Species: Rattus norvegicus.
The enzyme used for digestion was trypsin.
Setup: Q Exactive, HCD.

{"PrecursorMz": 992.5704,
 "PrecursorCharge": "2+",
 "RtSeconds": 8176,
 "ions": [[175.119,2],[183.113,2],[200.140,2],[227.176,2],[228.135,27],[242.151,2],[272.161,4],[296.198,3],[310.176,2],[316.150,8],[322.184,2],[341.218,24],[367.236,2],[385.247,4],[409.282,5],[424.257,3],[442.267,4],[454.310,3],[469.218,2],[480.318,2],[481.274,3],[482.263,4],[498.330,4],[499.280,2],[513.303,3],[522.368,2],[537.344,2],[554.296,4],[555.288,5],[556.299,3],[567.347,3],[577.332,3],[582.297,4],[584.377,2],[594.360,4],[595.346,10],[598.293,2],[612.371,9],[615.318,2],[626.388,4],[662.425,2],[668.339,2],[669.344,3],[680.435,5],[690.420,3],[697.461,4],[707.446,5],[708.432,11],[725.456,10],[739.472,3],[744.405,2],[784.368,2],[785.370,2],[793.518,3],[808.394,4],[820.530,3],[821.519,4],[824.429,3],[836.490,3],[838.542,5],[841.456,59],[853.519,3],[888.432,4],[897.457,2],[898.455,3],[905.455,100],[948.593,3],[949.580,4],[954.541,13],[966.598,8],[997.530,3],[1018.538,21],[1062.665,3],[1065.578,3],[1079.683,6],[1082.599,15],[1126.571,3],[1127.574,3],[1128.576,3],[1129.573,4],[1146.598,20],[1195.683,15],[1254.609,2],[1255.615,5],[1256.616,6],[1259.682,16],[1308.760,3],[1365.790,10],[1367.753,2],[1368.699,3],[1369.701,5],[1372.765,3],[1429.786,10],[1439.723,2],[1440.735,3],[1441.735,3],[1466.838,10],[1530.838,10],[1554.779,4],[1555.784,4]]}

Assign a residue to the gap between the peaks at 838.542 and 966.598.
gap=128.056; residue=glutamine (Q); residue mass=128.059

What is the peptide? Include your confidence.
LNLLTGLLQLPPELM[Oxidation]FR - 0.99

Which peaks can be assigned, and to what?
175.119: y1+, 322.184: y2+, 469.218: y3+, 905.455: y7+, 1018.538: y8+, 1146.598: y9+, 1259.682: y10+, 1372.765: y11+, 1429.786: y12+, 1530.838: y13+, 228.135: b2+, 341.218: b3+, 612.371: b6+, 725.456: b7+, 838.542: b8+, 966.598: b9+, 1079.683: b10+, 744.405: y6-CH4SO+, 841.456: y7-CH4SO+, 888.432: y7-NH3+, 954.541: y8-CH4SO+, 1082.599: y9-CH4SO+, 1129.573: y9-NH3+, 1195.683: y10-CH4SO+, 1308.760: y11-CH4SO+, 1365.790: y12-CH4SO+, 1466.838: y13-CH4SO+, 537.344: b5-H2O+, 594.360: b6-H2O+, 595.346: b6-NH3+, 707.446: b7-H2O+, 708.432: b7-NH3+, 820.530: b8-H2O+, 821.519: b8-NH3+, 948.593: b9-H2O+, 949.580: b9-NH3+, 1062.665: b10-NH3+, 200.140: a2+, 584.377: a6+, 697.461: a7+, 227.176: internal LL, 242.151: internal LQ, 272.161: internal LTG, 385.247: internal LLTG, 442.267: internal NLLT

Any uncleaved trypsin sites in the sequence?
Zero missed sites.

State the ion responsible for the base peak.
m/z: 905.455 | Ion: y7+ | Description: the last 7 residues (PPELMFR), charge 1+